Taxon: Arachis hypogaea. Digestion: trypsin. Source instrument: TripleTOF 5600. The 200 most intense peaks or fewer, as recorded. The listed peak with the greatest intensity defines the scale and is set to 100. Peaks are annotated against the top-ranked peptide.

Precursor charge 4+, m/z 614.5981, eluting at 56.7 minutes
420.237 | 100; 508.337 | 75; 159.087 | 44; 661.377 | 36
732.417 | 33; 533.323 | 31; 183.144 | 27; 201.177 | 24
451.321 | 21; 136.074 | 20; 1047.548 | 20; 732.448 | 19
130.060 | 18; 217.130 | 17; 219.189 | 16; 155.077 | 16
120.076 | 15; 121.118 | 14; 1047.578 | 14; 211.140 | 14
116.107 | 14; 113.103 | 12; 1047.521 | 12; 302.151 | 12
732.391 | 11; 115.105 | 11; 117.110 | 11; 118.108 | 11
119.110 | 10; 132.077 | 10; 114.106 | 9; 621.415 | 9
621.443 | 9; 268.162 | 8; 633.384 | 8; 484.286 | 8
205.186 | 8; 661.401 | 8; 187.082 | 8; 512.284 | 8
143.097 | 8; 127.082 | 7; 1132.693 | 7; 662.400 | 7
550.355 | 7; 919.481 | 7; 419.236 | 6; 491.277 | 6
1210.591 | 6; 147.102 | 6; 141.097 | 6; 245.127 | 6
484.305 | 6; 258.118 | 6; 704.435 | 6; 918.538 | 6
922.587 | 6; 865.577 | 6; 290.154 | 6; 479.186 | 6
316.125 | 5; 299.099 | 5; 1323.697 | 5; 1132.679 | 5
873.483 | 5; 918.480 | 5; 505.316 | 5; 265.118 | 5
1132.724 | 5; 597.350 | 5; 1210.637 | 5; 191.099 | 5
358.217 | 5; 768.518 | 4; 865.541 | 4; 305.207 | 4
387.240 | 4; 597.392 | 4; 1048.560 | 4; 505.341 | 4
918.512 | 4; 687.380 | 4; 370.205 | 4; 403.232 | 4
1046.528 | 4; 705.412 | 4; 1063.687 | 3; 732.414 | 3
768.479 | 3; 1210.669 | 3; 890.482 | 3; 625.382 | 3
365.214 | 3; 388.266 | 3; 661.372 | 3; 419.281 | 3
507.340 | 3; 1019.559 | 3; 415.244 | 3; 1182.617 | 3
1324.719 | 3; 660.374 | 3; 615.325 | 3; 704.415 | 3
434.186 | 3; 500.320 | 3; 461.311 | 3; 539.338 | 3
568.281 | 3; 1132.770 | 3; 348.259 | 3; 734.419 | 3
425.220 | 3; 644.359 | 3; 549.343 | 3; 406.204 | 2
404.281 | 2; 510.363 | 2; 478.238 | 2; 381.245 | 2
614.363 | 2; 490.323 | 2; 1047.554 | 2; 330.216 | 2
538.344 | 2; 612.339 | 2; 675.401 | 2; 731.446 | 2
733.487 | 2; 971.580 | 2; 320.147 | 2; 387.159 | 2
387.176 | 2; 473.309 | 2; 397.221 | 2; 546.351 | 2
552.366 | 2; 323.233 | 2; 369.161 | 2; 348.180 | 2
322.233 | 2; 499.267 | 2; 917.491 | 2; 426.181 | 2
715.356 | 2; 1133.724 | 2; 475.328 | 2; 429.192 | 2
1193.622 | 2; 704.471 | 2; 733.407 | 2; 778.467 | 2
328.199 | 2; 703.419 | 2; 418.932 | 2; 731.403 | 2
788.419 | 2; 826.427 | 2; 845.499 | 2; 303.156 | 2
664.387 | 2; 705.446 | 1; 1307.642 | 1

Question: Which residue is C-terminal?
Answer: The residue is lysine (K).

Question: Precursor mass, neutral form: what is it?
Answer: M = (m/z − 1.00728) × 4 = 2454.363 Da.

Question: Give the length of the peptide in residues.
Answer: 16 residues in total.

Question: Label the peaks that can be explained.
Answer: b1 (420.237) | y2 (508.337) | b3 (661.377) | b4 (732.417) | b2 (533.323) | y1 (451.321) | Y immonium (136.074) | b6 (1047.548) | tag reporter (121.118) | tag reporter (116.107) | tag reporter (113.103) | GPF internal (302.151) | tag reporter (115.105) | tag reporter (117.110) | tag reporter (118.108) | tag reporter (119.110) | tag reporter (114.106) | y3 (621.415) | a3 (633.384) | PLGPF internal (512.284) | y8 (1132.693) | b7 (1210.591) | WEY internal (479.186) | b8 (1323.697) | y5 (865.541) | b6 13C (1048.560) | b5 (918.512) | y4 (768.479) | PLGP internal (365.214) | b3-NH3 (644.359) | IPLG internal (381.245) | IQAW internal (499.267) | GPF internal 13C (303.156)

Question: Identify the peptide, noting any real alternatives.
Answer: [iTRAQ8plex]-DIQAWEYIPLGPFLGK[iTRAQ8plex] (0.99)

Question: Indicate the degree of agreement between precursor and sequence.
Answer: Calc. m/z 614.6016, error -5.7 ppm.